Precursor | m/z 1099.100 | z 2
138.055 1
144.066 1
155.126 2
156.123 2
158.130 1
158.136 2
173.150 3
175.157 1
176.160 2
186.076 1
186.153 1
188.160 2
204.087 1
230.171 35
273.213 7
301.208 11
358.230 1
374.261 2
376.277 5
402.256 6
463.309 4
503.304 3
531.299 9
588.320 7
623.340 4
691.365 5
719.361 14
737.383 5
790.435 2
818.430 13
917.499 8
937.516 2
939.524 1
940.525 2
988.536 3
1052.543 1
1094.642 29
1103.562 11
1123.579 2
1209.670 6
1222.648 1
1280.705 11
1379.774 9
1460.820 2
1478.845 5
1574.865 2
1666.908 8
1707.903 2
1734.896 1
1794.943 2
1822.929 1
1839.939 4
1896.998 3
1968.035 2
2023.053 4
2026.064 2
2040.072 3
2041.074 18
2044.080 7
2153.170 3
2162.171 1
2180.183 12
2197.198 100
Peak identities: whole tag 230.171, a1 273.213, b1 301.208, a2 374.261, y1 376.277, b2 402.256, y2 463.309, a3 503.304, b3 531.299, b4 588.320, y3 623.340, a5 691.365, b5 719.361, y4 737.383, a6 790.435, b6 818.430, b7 917.499, b8 988.536, y5 1094.642, b9 1103.562, y6 1209.670, y7 1280.705, y8 1379.774, b10 1460.820, y9 1478.845, b11 1574.865, y11 1666.908, b12 1734.896, y13 1896.998, precursor 2197.198
Leading candidate: [TMT6plex]-ATEGMVVADK[TMT6plex]NC[Carbamidomethyl]SK[TMT6plex], 99%
Modifications: a TMT 6/10/11-plex tag on the N-terminus, a TMT 6/10/11-plex tag on K10, carbamidomethylation on C12 and a TMT 6/10/11-plex tag on K14
Elemental formula: C84[13C]12H164N21[15N]3O29S2
Theoretical neutral mass: 2196.1851 Da
Backbone bonds with an ion: 13 of 13
Source protein: Proteasome subunit beta type-7 (PSMB7, Q99436)
Position in protein: 63-76
Measured neutral mass: 2196.185 Da
Order not shown by the fragments: none

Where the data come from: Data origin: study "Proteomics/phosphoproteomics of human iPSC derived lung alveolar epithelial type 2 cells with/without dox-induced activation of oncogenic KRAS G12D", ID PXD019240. This one is from Homo sapiens. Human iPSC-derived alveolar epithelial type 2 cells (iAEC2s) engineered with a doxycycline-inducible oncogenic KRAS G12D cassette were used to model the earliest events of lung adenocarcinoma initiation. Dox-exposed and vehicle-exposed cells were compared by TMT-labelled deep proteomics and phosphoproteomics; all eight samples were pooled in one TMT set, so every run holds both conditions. Recorded for this sample: strain: iPSC line with NKX2-1 GFP and SFTPC tdTomato reporters; material: iPSC-derived alveolar epithelial type 2 cells; genotype: doxycycline-inducible KRAS G12D in AAVS1; extract: whole proteome; tmt mix: doxycycline vs vehicle. Protease for the digest: trypsin. Spectrometer: Q Exactive HF-X. Fragments with a clear isotope pattern were recalculated as singly charged ions.